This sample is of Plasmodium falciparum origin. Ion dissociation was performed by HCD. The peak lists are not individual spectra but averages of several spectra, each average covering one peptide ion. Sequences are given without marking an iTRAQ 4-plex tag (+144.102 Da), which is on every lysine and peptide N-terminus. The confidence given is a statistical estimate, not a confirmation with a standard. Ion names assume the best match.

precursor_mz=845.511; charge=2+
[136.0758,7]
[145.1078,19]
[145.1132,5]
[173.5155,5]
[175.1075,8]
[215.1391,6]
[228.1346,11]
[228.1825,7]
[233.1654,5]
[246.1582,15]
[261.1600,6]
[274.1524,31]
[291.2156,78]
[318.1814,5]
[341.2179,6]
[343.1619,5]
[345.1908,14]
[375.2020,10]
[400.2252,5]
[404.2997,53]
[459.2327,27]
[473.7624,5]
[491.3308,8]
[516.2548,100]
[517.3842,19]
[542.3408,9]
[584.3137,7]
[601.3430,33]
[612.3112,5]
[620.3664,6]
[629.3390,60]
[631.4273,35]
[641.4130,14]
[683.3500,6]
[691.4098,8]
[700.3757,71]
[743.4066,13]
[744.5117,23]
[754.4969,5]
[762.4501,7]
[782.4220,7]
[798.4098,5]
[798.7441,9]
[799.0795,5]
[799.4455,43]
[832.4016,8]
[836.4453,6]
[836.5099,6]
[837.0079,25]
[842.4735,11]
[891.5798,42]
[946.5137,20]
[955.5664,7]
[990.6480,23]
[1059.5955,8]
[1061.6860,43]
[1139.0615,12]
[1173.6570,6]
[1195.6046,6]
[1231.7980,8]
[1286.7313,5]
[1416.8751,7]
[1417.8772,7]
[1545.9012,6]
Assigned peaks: 291.2156 -> y1 +K | 404.2997 -> y2 +L | 517.3842 -> y3 +L | 631.4273 -> y4 +N | 744.5117 -> y5 +I | 891.5798 -> y6 +F | 990.6480 -> y7 +V | 1061.6860 -> y8 +A | 1231.7980 -> y10 +GI | 1416.8751 -> y12 +AN | 274.1524 -> b1 +E | 345.1908 -> b2 +A | 459.2327 -> b3 +N | 516.2548 -> b4 +G | 629.3390 -> b5 +I | 700.3757 -> b6 +A | 799.4455 -> b7 +V | 946.5137 -> b8 +F | 1059.5955 -> b9 +I | 1286.7313 -> b11 +NL | 612.3112 -> b5-NH3 | 683.3500 -> b6-NH3 | 782.4220 -> b7-NH3 | 246.1582 -> a1 | 601.3430 -> a5 | 836.5099 -> precursor-H2O(2+) | 228.1346 -> internal IN | 233.1654 -> internal FI-CO | 261.1600 -> internal FI | 318.1814 -> internal AVF | 341.2179 -> internal INL | 375.2020 -> internal FIN | 145.1078 -> tag ion | 1417.8772 -> y12+i
ID: EANGIAVFINLLK (99%)
Modified residues: only the fixed ones
Monoisotopic mass: 1689.0069 Da
Bonds covered: 12 of 12
Residues the ladder does not order: none